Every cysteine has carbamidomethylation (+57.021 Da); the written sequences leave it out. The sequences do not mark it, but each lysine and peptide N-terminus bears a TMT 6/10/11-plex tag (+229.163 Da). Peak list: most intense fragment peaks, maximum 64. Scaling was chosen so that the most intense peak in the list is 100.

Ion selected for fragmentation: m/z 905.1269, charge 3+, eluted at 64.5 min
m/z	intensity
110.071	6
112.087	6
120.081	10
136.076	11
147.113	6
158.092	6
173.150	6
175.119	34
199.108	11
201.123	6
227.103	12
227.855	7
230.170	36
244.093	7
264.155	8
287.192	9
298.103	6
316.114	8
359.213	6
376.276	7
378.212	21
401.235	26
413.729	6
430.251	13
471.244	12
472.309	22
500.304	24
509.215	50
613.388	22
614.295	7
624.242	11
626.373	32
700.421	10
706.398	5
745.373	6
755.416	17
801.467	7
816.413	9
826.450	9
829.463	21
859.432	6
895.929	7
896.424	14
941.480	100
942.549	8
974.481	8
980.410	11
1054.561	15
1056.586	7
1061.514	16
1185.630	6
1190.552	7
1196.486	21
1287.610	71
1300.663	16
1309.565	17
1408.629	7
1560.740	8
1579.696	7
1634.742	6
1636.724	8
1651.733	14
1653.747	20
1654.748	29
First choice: EAPVEADIVSSVPESGTAAAHGYAR, 99%
Mods: only the fixed ones
Elemental formula: C114[13C]4H186N31[15N]O41
Error: +1.1 ppm
Neutral mass: 2712.359 Da
Peak identities: 110.071 (imm H); 112.087 (imm R-NH3); 136.076 (imm Y); 158.092 (y1-NH3); 175.119 (y1); 230.170 (intact tag); 298.103 (internal EAD-H2O); 316.114 (internal EAD); 359.213 (b1); 430.251 (b2); 626.373 (b4); 745.373 (y7); 755.416 (b5); 816.413 (y8); 826.450 (b6); 941.480 (b7); 974.481 (y10); 1054.561 (b8); 1061.514 (y11); 1190.552 (y12); 1287.610 (y13); 1560.740 (y16)

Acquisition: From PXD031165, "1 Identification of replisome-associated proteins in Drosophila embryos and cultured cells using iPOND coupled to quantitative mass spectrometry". In terms of species, the sample is from Drosophila melanogaster. Sample conditions: extract: iPOND streptavidin pull-down of EdU-labelled nascent chromatin; multiplexed conditions: EdU pulse and thymidine chase replicates. Proteins were digested with trypsin. Ion dissociation was performed by HCD.